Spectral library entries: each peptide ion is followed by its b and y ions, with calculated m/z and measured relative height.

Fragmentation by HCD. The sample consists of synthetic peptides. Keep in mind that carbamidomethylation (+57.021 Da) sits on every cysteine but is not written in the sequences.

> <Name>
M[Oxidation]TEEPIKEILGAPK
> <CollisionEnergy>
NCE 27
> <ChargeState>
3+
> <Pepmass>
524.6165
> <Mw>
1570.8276
#|Peak m/z|norm. int. (%)|ion
1|147.113|3|y1
2|243.158|12|y5^2
3|244.166|45|y2
4|249.090|22|b2
5|299.700|3|y6^2
6|315.203|5|y3
7|364.221|1|y7^2
8|372.224|63|y4
9|378.133|5|b3
10|428.269|26|y8^2
11|484.811|4|y9^2
12|485.308|62|y5
13|487.729|11|b8^2
14|507.176|13|b4
15|533.337|100|y10^2
16|544.271|3|b9^2
17|597.858|34|y11^2
18|604.228|3|b5
19|629.323|2|b11^2
20|662.380|88|y12^2
21|664.842|1|b12^2
22|712.903|50|y13^2
23|717.312|6|b6
24|727.435|24|y7
25|855.530|9|y8
26|974.450|4|b8
27|1065.667|3|y10
28|1087.534|2|b9

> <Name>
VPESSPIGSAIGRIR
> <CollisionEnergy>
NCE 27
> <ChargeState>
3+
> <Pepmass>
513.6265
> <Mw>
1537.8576
#|Peak m/z|norm. int. (%)|ion
1|197.128|12|b2
2|326.171|4|b3
3|520.322|27|y10^2
4|563.838|15|y11^2
5|607.354|85|y12^2
6|671.875|100|y13^2
7|720.402|73|y14^2

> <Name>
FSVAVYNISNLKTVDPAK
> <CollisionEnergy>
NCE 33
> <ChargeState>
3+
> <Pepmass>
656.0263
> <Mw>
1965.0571
#|Peak m/z|norm. int. (%)|ion
1|147.113|24|y1
2|218.150|8|y2
3|235.108|33|b2
4|315.203|100|y3
5|334.176|14|b3
6|405.213|13|b4
7|430.230|13|y4
8|529.298|6|y5
9|536.803|6|y10^2
10|593.346|7|y11^2
11|630.346|17|y6
12|650.367|17|y12^2
13|731.899|49|y13^2
14|758.441|23|y7
15|781.433|23|y14^2
16|816.951|24|y15^2
17|866.486|8|y16^2
18|871.525|12|y8
19|910.002|3|y17^2
20|910.483|6|b17^2
21|985.568|15|y9
22|1072.600|45|y10
23|1185.684|12|y11
24|1299.727|12|y12
25|1462.790|5|y13

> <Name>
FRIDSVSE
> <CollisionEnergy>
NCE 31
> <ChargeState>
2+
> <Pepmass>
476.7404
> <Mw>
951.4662
#|Peak m/z|norm. int. (%)|ion
1|148.060|81|y1
2|235.092|100|y2
3|266.648|1|b4^2
4|304.177|7|b2
5|310.164|2|b5^2
6|403.214|4|b7^2
7|417.261|2|b3
8|532.288|37|b4
9|619.320|96|b5
10|718.388|63|b6
11|805.405|24|y7

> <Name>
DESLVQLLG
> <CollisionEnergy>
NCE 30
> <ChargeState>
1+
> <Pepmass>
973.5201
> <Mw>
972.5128
#|Peak m/z|norm. int. (%)|ion
1|189.123|17|y2
2|245.077|42|b2
3|302.207|6|y3
4|332.109|91|b3
5|430.266|9|y4
6|445.193|100|b4
7|544.261|77|b5
8|672.320|29|b6
9|785.404|57|b7
10|898.488|5|b8

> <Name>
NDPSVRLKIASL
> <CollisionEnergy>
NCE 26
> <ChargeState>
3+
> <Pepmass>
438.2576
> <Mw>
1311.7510
#|Peak m/z|norm. int. (%)|ion
1|132.102|5|y1
2|219.134|6|y2
3|230.077|13|b2
4|290.171|2|y3
5|400.771|1|y7^2
6|403.255|1|y4
7|450.305|3|y8^2
8|493.821|28|y9^2
9|542.348|100|y10^2
10|591.336|1|b11^2
11|599.861|9|y11^2

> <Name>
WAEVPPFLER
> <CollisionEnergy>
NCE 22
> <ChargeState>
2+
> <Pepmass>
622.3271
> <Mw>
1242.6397
#|Peak m/z|norm. int. (%)|ion
1|258.124|20|b2
2|379.713|11|y6^2
3|387.166|34|b3
4|486.235|32|b4
5|583.287|1|b5
6|661.367|3|y5
7|758.420|100|y6
8|857.488|11|y7
9|986.531|19|y8
10|1057.568|5|y9

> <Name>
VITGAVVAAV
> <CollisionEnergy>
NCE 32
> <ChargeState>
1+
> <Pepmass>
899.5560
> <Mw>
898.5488
#|Peak m/z|norm. int. (%)|ion
1|189.123|5|y2
2|213.160|13|b2
3|260.160|5|y3
4|314.207|8|b3
5|359.229|3|y4
6|371.229|9|b4
7|442.266|100|b5
8|541.334|92|b6
9|640.403|23|b7
10|711.440|15|b8